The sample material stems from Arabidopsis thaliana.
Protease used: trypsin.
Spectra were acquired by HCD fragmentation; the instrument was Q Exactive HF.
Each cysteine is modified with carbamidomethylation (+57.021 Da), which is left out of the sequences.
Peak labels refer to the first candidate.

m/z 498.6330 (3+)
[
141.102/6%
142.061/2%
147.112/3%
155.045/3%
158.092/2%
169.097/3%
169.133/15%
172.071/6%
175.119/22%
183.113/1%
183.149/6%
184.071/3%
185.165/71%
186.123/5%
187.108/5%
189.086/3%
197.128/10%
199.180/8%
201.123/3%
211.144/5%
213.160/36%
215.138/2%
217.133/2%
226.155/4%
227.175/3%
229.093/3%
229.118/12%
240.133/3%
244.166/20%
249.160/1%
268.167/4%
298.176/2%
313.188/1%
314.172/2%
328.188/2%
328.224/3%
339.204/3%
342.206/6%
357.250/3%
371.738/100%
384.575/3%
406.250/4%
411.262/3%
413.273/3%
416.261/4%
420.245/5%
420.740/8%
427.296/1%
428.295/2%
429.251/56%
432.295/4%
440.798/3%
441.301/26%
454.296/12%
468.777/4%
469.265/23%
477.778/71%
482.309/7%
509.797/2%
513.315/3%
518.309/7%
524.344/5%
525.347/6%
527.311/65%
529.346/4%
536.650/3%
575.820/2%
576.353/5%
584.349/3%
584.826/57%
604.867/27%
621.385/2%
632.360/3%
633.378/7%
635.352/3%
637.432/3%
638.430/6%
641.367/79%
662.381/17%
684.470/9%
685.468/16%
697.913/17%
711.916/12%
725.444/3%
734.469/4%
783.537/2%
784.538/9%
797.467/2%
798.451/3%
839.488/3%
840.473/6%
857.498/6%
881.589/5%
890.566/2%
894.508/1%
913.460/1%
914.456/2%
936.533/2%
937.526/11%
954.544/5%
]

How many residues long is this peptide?
Residue count: 14.

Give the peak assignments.
* 175.119 = y1 +R
* 416.261 = y4 +GLA
* 529.346 = y5 +L
* 371.738 = y7^2 +GR
* 857.498 = y8 +N[+0.9840]
* 429.251 = y8^2
* 954.544 = y9 +P
* 477.778 = y9^2
* 527.311 = y10^2 +V
* 584.826 = y11^2 +D
* 641.367 = y12^2 +I
* 697.913 = y13^2 +L
* 213.160 = b2 +VL
* 158.092 = y1-17
* 725.444 = y7-17
* 840.473 = y8-17
* 420.740 = y8-17^2
* 937.526 = y9-17
* 469.265 = y9-17^2
* 575.820 = y11-18^2
* 632.360 = y12-18^2
* 185.165 = a2
* 169.133 = int VP-28
* 197.128 = int VP
* 199.180 = int LI-28
* 201.123 = int ID-28
* 227.175 = int LI
* 229.118 = int ID
* 328.188 = int IDV

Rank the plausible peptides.
VLIDVPN[+0.9840]GRLGLAR, confident, 99%

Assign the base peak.
Assignment for m/z 371.738: y7^2, i.e. the last 7 residues (GRLGLAR), charge 2+.

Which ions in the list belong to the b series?
b2.

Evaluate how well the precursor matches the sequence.
Against the calculated m/z of 498.6315, the error is +3.1 ppm.